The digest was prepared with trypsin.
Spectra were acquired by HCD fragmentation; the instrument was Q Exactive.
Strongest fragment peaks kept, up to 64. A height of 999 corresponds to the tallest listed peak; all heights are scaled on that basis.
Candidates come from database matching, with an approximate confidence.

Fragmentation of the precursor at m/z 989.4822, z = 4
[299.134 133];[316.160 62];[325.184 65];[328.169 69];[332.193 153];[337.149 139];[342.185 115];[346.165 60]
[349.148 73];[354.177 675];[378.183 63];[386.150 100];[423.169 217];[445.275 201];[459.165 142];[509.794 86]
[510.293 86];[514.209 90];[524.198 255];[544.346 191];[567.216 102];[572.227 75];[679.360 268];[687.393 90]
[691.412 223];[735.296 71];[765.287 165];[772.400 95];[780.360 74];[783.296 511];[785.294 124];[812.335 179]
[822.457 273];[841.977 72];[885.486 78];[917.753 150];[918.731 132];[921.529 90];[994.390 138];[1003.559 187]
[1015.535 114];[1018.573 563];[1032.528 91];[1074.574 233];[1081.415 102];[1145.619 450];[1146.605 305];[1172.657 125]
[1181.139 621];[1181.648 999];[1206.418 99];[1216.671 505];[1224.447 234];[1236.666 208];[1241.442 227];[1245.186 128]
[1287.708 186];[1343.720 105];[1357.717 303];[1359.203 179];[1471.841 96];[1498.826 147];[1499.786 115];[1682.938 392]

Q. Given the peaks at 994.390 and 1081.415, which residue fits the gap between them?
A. Subtraction gives 87.025, which matches the residue mass of serine (S) (87.032).

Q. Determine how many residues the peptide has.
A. Its length is 36 residues.

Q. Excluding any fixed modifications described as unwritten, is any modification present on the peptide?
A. Yep: carbamidomethylation on C11.

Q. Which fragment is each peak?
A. 1181.648 is y22++ isotope; 354.177 is PQQ internal; 1181.139 is y22++; 1018.573 is y9; 783.296 is b7; 1216.671 is y11; 1682.938 is y16; 1357.717 is y25++; 822.457 is y7; 679.360 is PLMVTH internal; 1224.447 is b11-NH3; 1241.442 is b11; 691.412 is y6; 423.169 is b3; 1236.666 is y23-NH3++; 445.275 is y4; 544.346 is y5; 1287.708 is y12; 765.287 is b7-H2O; 332.193 is y3; 459.165 is PNSC[Carbamidomethyl] internal; 994.390 is b9; 299.134 is PNS internal; 1245.186 is y23++; 342.185 is PLM internal; 1081.415 is b10; 567.216 is b5; 386.150 is C[Carbamidomethyl]PQ internal; 1471.841 is y14; 687.393 is PVMFVL internal; 921.529 is y8; 514.209 is C[Carbamidomethyl]PQQ internal; 510.293 is y9++ isotope; 509.794 is y9++; 349.148 is QYG internal; 841.977 is y16++; 328.169 is PVM internal; 325.184 is PNL internal; 378.183 is VMF internal

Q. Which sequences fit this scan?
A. MQYGSTDPNSC[Carbamidomethyl]PQQPLMVTHPNLAAPTPVMFVLANK, firm